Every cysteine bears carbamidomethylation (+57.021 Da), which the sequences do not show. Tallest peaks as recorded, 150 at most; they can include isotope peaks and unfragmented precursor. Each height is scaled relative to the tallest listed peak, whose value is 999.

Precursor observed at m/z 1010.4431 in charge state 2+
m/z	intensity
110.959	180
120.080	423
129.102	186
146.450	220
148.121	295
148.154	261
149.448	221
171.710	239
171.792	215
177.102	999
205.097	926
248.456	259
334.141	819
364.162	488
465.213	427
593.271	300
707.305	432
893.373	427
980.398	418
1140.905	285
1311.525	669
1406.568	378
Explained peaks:
- 120.080: immonium F
- 129.102: y1-H2O
- 177.102: a2
- 205.097: b2
- 334.141: b3
- 364.162: y3
- 465.213: y4
- 593.271: y5
- 707.305: y6
- 893.373: y8
- 980.398: y9
- 1311.525: y12
Peptide candidates: {"GFEVYLAEMSADNQTCGK": "99%"}
Elemental formula: C85H130N22O31S2 | Error: +0.1 ppm | Matched intensity: 72% | Bonds covered: 9 of 17 | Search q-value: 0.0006 | Measured neutral mass: 2018.872 Da

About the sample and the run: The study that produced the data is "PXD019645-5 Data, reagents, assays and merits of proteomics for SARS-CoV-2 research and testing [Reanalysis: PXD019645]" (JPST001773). The proteins underwent trypsin digestion. Instrument = Orbitrap Fusion Lumos.